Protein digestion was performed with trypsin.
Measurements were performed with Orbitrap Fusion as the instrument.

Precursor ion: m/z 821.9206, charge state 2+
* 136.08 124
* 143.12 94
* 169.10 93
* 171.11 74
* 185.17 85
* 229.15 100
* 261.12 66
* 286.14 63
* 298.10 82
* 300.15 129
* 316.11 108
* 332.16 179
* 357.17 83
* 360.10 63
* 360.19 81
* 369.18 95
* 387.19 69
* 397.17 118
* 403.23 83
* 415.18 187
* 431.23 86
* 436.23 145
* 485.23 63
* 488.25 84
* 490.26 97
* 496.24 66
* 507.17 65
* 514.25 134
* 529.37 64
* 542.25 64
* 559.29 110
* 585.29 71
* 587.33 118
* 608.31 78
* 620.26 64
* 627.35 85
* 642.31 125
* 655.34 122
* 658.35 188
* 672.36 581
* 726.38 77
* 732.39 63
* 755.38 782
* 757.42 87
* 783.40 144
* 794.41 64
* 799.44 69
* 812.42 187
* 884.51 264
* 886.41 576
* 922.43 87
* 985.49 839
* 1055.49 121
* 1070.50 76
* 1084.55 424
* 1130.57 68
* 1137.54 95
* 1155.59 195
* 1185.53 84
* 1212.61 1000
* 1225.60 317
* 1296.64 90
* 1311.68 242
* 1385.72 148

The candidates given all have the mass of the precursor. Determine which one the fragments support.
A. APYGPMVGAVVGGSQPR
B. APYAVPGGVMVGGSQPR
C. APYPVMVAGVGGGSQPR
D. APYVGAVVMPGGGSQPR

Option D, APYVGAVVMPGGGSQPR. Looking at matched b and y ions, we get 4 for A, 4 for B, 3 for C and 14 for D.

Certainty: 0.99
What each peak is: Imm-Y (136.08) | int AV-28 (143.12) | b2 (169.10) | int AV (171.11) | int PY (261.12) | b3 (332.16) | int PYV (360.19) | a4 (403.23) | b4 (431.23) | b5 (488.25) | b6 (559.29) | b7 (658.35) | y8 (755.38) | b8 (757.42) | y9 (886.41) | y10 (985.49) | y11 (1084.55) | y12 (1155.59) | y13 (1212.61) | b14-18 (1225.60) | y14 (1311.68)